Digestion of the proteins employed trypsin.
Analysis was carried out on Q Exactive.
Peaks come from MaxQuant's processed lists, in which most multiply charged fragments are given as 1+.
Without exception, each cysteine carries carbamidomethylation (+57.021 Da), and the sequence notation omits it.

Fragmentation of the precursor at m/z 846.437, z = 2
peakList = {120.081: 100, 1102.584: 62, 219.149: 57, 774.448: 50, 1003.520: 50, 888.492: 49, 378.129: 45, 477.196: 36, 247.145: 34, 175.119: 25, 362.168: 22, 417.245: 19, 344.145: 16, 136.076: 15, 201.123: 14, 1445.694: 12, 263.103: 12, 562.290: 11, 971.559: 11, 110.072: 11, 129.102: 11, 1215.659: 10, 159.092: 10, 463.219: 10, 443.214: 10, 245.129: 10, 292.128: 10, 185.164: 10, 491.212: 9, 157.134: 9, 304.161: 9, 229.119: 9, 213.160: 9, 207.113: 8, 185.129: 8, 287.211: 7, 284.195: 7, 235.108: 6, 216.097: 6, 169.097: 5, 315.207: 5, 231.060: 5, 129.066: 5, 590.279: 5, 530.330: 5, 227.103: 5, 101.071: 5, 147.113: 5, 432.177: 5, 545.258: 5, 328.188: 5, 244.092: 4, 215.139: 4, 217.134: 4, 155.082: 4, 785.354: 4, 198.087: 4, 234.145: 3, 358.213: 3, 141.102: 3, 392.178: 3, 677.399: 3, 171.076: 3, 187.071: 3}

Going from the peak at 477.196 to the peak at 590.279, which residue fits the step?
A difference of 113.083 is observed; it matches leucine or isoleucine (L/I), residue mass 113.084.

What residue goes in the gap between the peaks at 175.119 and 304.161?
Peak-to-peak difference 129.042; matches glutamate (E), residue mass 129.043.

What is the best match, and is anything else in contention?
VFDDIVDNPFILER (99%)

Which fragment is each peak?
175.119: y1, 304.161: y2, 417.245: y3, 530.330: y4, 677.399: y5, 774.448: y6, 888.492: y7, 1003.520: y8, 1102.584: y9, 1215.659: y10, 247.145: b2, 362.168: b3, 477.196: b4, 590.279: b5, 219.149: a2, 562.290: a5, 185.164: int(IV-CO), 201.123: int(DI-CO), 213.160: int(IV), 217.134: int(PF-CO), 229.119: int(DI), 231.060: int(DD), 235.108: int(FD-CO), 245.129: int(PF), 263.103: int(FD), 328.188: int(DIV), 344.145: int(DDI), 358.213: int(PFI), 378.129: int(FDD), 443.214: int(DDIV), 491.212: int(FDDI), 120.081: Imm-F

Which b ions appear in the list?
b2, b3, b4 and b5.